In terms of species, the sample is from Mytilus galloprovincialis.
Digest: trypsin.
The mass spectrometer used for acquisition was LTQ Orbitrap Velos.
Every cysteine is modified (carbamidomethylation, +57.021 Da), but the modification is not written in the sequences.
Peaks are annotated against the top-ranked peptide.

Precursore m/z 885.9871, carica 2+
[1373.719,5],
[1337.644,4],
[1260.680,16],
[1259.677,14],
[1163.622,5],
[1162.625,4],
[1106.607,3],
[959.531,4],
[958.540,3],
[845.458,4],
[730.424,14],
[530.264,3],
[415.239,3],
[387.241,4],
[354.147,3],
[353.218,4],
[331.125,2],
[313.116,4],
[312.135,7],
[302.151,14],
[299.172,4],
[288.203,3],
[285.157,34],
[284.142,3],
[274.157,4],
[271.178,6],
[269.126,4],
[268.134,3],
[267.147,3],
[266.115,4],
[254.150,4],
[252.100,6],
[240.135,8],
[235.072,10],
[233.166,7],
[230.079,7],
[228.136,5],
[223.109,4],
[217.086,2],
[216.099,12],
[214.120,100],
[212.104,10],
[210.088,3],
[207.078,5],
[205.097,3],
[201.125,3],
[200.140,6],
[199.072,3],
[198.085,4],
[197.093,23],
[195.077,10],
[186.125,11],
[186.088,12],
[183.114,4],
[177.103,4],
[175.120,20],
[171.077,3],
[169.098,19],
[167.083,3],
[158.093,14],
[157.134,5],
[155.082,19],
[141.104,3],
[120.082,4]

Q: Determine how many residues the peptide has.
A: 16 residues.

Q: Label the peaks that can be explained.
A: 175.120 is y1, 288.203 is y2, 730.424 is y6, 845.458 is y7, 958.540 is y8, 1162.625 is y10, 1259.677 is y11, 1373.719 is y12, 214.120 is b2, 285.157 is b3, 158.093 is y1-NH3, 271.178 is y2-NH3, 197.093 is b2-NH3, 267.147 is b3-H2O, 268.134 is b3-NH3, 186.125 is a2, 155.082 is internal PG, 177.103 is internal GF-CO, 186.088 is internal NA, 200.140 is internal IN-CO, 205.097 is internal GF, 212.104 is internal NP, 216.099 is internal NT, 228.136 is internal IN, 230.079 is internal DN, 269.126 is internal NPG, 299.172 is internal NAI, 302.151 is internal PGF, 313.116 is internal DNT-H2O, 331.125 is internal DNT, 415.239 is internal PGFI, 530.264 is internal PGFID, 120.082 is imm F, 1163.622 is y10 isotope, 1260.680 is y11 isotope

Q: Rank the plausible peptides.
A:
- VNAINPGFIDNTNILR (confident)

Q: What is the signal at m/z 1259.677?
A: At m/z 1259.677: y11, corresponding to the last 11 residues (PGFIDNTNILR), charge 1+.

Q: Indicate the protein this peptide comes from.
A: 3-oxoacyl-[acyl-carrier protein] reductase (MGAL_10B031958, A0A8B6BT19), residues 182 to 197.